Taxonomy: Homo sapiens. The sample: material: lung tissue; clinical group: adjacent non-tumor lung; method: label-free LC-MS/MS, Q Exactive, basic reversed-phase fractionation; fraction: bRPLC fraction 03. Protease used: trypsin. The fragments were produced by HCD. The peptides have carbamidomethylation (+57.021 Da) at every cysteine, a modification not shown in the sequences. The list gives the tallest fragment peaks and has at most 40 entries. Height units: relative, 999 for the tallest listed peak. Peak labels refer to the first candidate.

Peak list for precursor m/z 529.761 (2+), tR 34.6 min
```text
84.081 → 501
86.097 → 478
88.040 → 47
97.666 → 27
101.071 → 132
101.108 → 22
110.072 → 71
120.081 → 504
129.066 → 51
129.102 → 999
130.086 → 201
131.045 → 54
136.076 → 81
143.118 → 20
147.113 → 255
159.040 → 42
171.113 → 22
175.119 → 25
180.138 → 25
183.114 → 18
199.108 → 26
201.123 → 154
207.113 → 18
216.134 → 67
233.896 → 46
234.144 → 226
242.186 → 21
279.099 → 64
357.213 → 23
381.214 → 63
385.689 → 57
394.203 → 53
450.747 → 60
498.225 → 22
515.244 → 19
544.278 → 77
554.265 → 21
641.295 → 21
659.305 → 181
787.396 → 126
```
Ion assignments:
- y1+, 147.113
- y2+, 234.144
- y3+, 381.214
- y4+, 544.278
- y5+, 659.305
- y6+, 787.396
- y6++, 394.203
- y7++, 450.747
- b1+, 159.040
- b4+, 515.244
- y1-H2O+, 129.102
- y1-NH3+, 130.086
- y2-H2O+, 216.134
- y5-H2O+, 641.295
- y6-NH3++, 385.689
- b4-NH3+, 498.225
- a1+, 131.045
- int(LK), 242.186
- int(DY), 279.099
- int(LKD), 357.213
- int(KDYF), 554.265
- K-NH3 immonium, 84.081
- L/I immonium, 86.097
- D immonium, 88.040
- K immonium, 101.108
- F immonium, 120.081
- Y immonium, 136.076
Putative IDs:
1. (+43.01)-DLKDYFSK, 99%
Modified residues: carbamylation on the N-terminus; Share of listed intensity explained: 87%; Bond coverage: 7 of 7; Source protein: Heterogeneous nuclear ribonucleoprotein D0 (HNRNPD, Q14103); Neutral mass: 1057.507 Da; Order not fixed by the main ion series: none